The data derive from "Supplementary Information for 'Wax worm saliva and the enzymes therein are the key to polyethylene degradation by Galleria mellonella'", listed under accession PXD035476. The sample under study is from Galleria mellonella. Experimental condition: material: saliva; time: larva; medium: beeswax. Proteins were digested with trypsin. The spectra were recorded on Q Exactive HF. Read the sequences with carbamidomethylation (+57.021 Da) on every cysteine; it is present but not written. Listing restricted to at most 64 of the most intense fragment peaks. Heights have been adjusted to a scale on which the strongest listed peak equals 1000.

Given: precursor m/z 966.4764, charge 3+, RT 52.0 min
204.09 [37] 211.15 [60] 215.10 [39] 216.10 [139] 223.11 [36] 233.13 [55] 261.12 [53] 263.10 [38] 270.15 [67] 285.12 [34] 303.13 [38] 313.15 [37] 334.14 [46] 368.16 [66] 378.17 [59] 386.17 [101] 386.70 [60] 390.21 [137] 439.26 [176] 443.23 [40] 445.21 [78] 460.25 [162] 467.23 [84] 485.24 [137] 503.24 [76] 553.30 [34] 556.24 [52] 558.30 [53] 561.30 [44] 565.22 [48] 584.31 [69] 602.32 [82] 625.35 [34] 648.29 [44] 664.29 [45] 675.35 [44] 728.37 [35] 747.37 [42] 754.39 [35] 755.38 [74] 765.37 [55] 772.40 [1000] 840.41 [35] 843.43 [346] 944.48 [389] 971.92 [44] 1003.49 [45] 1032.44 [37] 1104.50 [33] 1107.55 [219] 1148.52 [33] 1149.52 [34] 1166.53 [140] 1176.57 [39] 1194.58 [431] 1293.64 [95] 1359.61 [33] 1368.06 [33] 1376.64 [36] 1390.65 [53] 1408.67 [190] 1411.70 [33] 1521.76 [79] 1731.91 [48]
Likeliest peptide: SQSTVVYSEANPLIDVSYTAPNTPTSR
Estimated probability: 99%
Calculated monoisotopic mass: 2896.4090 Da
Error: -0.6 ppm
Bonds covered: 15 of 26
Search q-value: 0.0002
Neutral mass: 2896.407 Da
Order not fixed by the main ion series: S1-Q2, T4-V6, S8-N11, P12-L13, P21-N22, P24-R27
Assignments:
- 211.15: internal PL
- 215.10: internal DV
- 216.10: b2
- 270.15: internal TAP
- 285.12: b3-H2O
- 303.13: b3
- 313.15: internal PNT
- 386.17: b4-H2O
- 386.70: y7++
- 439.26: internal PLID
- 443.23: y4-NH3
- 460.25: y4
- 485.24: b5-H2O
- 561.30: y5
- 584.31: b6-H2O
- 602.32: b6
- 625.35: internal PLIDVS
- 747.37: b7-H2O
- 754.39: y7-H2O
- 755.38: y7-NH3
- 765.37: b7
- 772.40: y7
- 843.43: y8
- 944.48: y9
- 1107.55: y10
- 1148.52: b11-H2O
- 1149.52: b11-NH3
- 1166.53: b11
- 1176.57: y11-H2O
- 1194.58: y11
- 1293.64: y12
- 1408.67: y13
- 1521.76: y14
- 1731.91: y16